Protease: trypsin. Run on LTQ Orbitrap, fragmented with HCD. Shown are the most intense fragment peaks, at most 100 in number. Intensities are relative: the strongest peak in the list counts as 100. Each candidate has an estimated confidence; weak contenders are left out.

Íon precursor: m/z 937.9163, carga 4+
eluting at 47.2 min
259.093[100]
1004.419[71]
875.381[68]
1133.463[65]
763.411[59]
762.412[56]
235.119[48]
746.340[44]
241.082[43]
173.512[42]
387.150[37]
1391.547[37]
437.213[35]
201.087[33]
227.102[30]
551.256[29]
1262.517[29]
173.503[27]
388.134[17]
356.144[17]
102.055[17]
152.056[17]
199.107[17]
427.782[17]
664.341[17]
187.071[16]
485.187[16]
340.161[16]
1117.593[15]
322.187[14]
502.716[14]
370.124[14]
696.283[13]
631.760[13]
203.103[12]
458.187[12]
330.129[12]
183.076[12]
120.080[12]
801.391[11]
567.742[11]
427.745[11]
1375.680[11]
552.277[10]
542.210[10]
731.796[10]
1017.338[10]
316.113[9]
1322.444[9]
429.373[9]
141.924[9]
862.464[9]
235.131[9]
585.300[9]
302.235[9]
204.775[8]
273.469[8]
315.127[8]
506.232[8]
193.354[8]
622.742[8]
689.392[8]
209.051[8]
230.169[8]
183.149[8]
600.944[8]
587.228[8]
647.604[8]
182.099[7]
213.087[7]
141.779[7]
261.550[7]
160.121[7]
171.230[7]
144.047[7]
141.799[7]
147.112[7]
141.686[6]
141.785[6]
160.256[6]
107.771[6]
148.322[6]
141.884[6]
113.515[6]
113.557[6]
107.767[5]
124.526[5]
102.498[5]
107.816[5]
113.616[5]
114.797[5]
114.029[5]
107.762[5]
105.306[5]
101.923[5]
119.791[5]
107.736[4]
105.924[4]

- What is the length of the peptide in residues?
  It contains 32 residues.

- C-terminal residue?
  S (serine).

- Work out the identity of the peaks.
  203.103: y(2) +PS; 340.161: y(3) +H; 437.213: y(4) +P; 551.256: y(5) +N; 664.341: y(6) +L; 763.411: y(7) +V; 1117.593: y(11); 1375.680: y(13) +EE; 801.391: y(15) 2+ +PE; 746.340: b(4); 875.381: b(5) +E; 1004.419: b(6) +E; 1133.463: b(7) +E; 1262.517: b(8) +E; 1391.547: b(9) +E; 316.113: int(GEE); 330.129: int(EEA); 356.144: int(PEE); 370.124: int(EEE-H2O); 387.150: int(EAGE); 388.134: int(EEE); 485.187: int(PEEE); 542.210: int(PEEEG); 102.055: immonium E; 230.169: cleaved tag

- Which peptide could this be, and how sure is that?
  #1 [TMT6plex]-EEEEEEEEEAEAGEEAVPEEEGPTVVLNPHPS | very strong

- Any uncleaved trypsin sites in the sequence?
  None were missed.

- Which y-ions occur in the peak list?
  y2, y3, y4, y5, y6, y7, y11, y13 and y15.